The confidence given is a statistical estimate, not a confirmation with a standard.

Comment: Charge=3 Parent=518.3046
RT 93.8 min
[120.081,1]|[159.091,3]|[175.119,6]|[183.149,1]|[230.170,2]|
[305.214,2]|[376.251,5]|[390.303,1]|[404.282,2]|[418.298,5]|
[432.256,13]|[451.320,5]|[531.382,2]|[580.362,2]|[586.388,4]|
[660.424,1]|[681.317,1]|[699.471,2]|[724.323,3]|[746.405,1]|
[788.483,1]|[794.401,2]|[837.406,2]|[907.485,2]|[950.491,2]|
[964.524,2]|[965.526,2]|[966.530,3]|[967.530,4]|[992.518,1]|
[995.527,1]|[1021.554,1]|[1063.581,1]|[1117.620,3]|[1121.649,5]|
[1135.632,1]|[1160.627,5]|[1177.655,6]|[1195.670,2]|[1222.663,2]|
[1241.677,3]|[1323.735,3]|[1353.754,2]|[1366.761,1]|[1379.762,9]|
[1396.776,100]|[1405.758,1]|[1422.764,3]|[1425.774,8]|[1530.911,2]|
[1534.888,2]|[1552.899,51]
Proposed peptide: [+304.2071]-APILIATDVASR with a sodium ion in place of a proton (+21.982 Da); the site is not settled - uncertain
Precursor neutral mass: 1551.892 Da
Assigned peaks: y1 at 175.12, cleaved tag at 305.21, b1 at 376.25, y4 at 432.26, b3 at 586.39, b4 at 699.47, y7-NH3 at 724.32, y8-NH3 at 837.41, y9-NH3 at 950.49, y10-NH3 at 1063.58, b8 at 1121.65, y11-NH3 at 1160.63, y11 at 1177.66, precursor at 1552.90

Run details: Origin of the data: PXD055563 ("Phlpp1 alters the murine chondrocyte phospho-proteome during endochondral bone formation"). Origin (species): Mus musculus. The sample: material: chondrocytes; extract: total protein (unenriched); fraction: 12. Protease: trypsin. Recorded on Orbitrap Fusion Lumos.